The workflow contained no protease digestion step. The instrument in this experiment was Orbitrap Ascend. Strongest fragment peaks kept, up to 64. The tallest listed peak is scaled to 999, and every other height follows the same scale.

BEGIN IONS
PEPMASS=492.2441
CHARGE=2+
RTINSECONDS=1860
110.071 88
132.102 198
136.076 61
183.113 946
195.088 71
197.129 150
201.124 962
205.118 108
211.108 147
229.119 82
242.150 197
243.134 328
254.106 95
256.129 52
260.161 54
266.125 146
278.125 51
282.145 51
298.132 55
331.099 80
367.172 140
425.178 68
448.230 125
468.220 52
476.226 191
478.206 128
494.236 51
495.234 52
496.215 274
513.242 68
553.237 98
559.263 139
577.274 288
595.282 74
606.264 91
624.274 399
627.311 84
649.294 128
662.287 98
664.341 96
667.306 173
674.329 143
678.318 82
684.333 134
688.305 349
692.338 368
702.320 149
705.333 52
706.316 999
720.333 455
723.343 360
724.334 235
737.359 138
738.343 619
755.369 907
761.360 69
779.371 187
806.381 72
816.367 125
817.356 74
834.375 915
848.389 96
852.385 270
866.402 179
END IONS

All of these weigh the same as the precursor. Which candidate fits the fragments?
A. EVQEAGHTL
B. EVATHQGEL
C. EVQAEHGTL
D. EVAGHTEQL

Candidate D: EVAGHTEQL.

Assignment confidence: 0.99
Fragment ions:
132.102 → y1
260.161 → y2
627.311 → y5
684.333 → y6
755.369 → y7
229.119 → b2
494.236 → b5
595.282 → b6
724.334 → b7
852.385 → b8
242.150 → y2-H2O
243.134 → y2-NH3
667.306 → y6-NH3
737.359 → y7-H2O
738.343 → y7-NH3
211.108 → b2-H2O
282.145 → b3-H2O
476.226 → b5-H2O
577.274 → b6-H2O
706.316 → b7-H2O
834.375 → b8-H2O
201.124 → a2
195.088 → GH internal
266.125 → AGH internal
367.172 → AGHT internal
425.178 → GHTE internal
496.215 → HTEQ internal
110.071 → immonium H